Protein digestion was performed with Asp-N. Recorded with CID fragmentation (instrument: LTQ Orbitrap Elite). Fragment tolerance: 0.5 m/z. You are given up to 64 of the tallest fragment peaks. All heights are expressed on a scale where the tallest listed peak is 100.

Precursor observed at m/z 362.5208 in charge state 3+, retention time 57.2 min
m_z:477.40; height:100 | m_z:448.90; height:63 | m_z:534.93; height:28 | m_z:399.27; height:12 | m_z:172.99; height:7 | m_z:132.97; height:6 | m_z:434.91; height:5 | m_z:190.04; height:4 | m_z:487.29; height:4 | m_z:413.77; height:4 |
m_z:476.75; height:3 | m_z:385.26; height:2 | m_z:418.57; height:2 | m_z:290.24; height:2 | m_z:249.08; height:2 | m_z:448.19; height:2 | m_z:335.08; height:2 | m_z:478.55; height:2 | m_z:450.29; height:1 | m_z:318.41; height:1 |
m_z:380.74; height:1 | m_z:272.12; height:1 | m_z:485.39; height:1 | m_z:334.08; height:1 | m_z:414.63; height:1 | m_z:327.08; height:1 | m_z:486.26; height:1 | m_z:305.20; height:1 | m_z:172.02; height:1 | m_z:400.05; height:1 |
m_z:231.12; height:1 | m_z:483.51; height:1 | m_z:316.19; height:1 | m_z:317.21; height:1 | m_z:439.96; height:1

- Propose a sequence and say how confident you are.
  DRGFHALVGN, 99%

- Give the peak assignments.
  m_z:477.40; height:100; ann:b9(2+) | m_z:448.90; height:63; ann:b8(2+) | m_z:534.93; height:28; ann:unassigned | m_z:399.27; height:12; ann:b7(2+) | m_z:172.99; height:7; ann:y2-NH3 | m_z:132.97; height:6; ann:y1 | m_z:434.91; height:5; ann:unassigned | m_z:190.04; height:4; ann:y2 | m_z:487.29; height:4; ann:unassigned | m_z:413.77; height:4; ann:unassigned |
m_z:476.75; height:3; ann:unassigned | m_z:385.26; height:2; ann:y4-NH3 | m_z:418.57; height:2; ann:unassigned | m_z:290.24; height:2; ann:unassigned | m_z:249.08; height:2; ann:unassigned | m_z:448.19; height:2; ann:unassigned | m_z:335.08; height:2; ann:unassigned | m_z:478.55; height:2; ann:unassigned | m_z:450.29; height:1; ann:unassigned | m_z:318.41; height:1; ann:unassigned |
m_z:380.74; height:1; ann:unassigned | m_z:272.12; height:1; ann:unassigned | m_z:485.39; height:1; ann:unassigned | m_z:334.08; height:1; ann:unassigned | m_z:414.63; height:1; ann:unassigned | m_z:327.08; height:1; ann:unassigned | m_z:486.26; height:1; ann:unassigned | m_z:305.20; height:1; ann:unassigned | m_z:172.02; height:1; ann:unassigned | m_z:400.05; height:1; ann:unassigned |
m_z:231.12; height:1; ann:unassigned | m_z:483.51; height:1; ann:unassigned | m_z:316.19; height:1; ann:unassigned | m_z:317.21; height:1; ann:unassigned | m_z:439.96; height:1; ann:unassigned

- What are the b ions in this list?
  b7, b8 and b9.

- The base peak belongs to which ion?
  The peak at m/z 477.40 is assigned to b9(2+), which represents the first 9 residues (DRGFHALVG), charge 2+.

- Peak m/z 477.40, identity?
  m/z 477.40, ion b9(2+), the first 9 residues (DRGFHALVG), charge 2+.